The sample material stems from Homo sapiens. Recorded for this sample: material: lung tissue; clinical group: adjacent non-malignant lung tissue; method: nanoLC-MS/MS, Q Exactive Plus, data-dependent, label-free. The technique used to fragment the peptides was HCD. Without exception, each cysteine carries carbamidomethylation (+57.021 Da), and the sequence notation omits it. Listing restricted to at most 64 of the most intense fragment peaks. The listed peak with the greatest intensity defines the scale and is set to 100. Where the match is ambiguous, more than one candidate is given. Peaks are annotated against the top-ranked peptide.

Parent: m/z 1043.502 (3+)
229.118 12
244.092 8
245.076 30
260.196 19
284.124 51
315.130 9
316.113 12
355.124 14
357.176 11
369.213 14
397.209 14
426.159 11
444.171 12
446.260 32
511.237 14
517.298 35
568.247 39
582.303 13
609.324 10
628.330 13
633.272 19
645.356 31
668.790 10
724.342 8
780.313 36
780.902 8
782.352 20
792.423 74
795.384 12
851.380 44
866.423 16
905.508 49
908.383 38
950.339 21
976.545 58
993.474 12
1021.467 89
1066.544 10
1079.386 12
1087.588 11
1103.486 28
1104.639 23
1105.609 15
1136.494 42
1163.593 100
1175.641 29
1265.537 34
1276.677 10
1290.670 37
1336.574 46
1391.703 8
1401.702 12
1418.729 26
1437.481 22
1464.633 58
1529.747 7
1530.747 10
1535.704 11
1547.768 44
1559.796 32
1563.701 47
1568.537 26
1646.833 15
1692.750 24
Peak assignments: internal ID 229.12, internal QD 244.09, internal DE 245.08, y2 260.20, internal PDA 284.12, internal QDA 315.13, internal DEA 316.11, internal QVE 357.18, internal DEAQ 444.17, y4 446.26, b10-NH3++ 511.24, y5 517.30, b5-NH3 568.25, y6-NH3 628.33, b12-NH3++ 633.27, y6 645.36, b13-NH3++ 668.79, b15-NH3++ 782.35, y7 792.42, y8 905.51, b9-NH3 908.38, y9 976.55, b10-NH3 1021.47, b21-NH3++ 1103.49, b11-NH3 1136.49, y11 1175.64, b12-NH3 1265.54, y12 1290.67, b13-NH3 1336.57, y13-NH3 1401.70, y13 1418.73, b14-NH3 1464.63, y14-H2O 1529.75, y14-NH3 1530.75, y14 1547.77, b15-NH3 1563.70, y15 1646.83, b16-NH3 1692.75
Peptide: QANRDPDAGIDEAQVEQDAQALFQAGELK isolated at M+1
How sure: 65%
Other contenders: Q[Deamidated]ANRDPDAGIDEAQVEQDAQALFQAGELK (25%)
The extra dalton could be deamidation or an isotope peak.
From protein: Annexin A5 (ANXA5, P08758)